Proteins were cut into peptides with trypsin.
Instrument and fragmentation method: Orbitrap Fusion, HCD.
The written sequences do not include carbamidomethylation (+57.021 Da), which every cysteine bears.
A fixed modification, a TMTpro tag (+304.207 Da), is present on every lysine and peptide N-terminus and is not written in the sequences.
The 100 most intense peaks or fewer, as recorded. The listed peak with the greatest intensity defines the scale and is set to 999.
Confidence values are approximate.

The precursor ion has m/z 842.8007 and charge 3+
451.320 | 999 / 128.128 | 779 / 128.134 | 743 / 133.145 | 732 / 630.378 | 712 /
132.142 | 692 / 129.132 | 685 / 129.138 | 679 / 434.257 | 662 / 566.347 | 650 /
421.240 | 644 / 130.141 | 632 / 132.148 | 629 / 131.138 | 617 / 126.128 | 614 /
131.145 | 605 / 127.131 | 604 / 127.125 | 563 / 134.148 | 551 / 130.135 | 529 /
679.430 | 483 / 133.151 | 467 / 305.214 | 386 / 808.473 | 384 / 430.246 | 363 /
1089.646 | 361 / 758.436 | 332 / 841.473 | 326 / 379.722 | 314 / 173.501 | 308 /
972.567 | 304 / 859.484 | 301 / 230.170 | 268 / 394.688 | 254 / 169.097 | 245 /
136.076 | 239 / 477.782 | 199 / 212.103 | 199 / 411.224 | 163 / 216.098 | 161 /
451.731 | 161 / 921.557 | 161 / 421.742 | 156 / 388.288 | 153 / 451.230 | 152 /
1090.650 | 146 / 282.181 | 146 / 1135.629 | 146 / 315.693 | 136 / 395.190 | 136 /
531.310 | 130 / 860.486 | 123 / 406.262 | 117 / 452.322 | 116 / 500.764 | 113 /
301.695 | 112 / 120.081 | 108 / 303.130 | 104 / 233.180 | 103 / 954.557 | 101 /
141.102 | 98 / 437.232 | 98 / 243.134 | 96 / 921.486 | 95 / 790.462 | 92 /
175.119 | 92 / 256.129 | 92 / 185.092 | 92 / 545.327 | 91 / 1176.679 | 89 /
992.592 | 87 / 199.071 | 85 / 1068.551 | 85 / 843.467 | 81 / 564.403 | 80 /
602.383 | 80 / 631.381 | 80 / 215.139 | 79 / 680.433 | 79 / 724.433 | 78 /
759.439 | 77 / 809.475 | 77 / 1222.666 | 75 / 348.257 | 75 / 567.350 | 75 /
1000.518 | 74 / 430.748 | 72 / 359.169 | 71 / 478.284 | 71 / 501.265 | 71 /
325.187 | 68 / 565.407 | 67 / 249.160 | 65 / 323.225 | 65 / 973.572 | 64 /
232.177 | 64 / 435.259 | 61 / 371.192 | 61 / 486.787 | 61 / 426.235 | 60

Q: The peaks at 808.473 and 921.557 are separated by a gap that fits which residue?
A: The peaks are 113.084 apart, matching leucine or isoleucine (L/I) with residue mass 113.084.

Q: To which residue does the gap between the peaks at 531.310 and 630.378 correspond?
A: The two peaks differ by 99.068; this matches valine (V), residue mass 99.068.

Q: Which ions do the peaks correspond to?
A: y1 at 451.320, y2 at 566.347, y3 at 679.430, y4 at 808.473, y5 at 921.557, y6 at 992.592, y7 at 1089.646, y7^2 at 545.327, y8 at 1176.679, b1 at 434.257, b2 at 531.310, b3 at 630.378, b4 at 758.436, b5 at 859.484, b6 at 972.567, b7 at 1135.629, b8 at 1222.666, y4-H2O at 790.462, b6-H2O at 954.557, a1 at 406.262, a3 at 602.383, int PA-CO at 141.102, int PA at 169.097, int SP at 185.092, int TL at 215.139, int SQ at 216.098, int LE at 243.134, int SPA at 256.129, int PAL at 282.181, int SQS at 303.130, int PVQ at 325.187, int PALE at 411.224, int PVQT at 426.235, imm. Y at 136.076, cleaved tag at 305.214, reporter ion at 126.128, reporter ion at 127.125, reporter ion at 127.131, reporter ion at 128.128, reporter ion at 128.134, reporter ion at 129.132, reporter ion at 129.138, reporter ion at 130.135, reporter ion at 130.141, reporter ion at 131.138, reporter ion at 131.145, reporter ion at 132.142, reporter ion at 132.148, reporter ion at 133.145, reporter ion at 133.151, reporter ion at 134.148, b1+i at 435.259, y1+i at 452.322, y2+i at 567.350, b3+i at 631.381, y3+i at 680.433, b4+i at 759.439, y4+i at 809.475, b5+i at 860.486, b6+i at 973.572, y7+i at 1090.650

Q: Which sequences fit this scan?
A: EPVQTLYSQSPALELDK
Conf.: 99%
Other contenders: none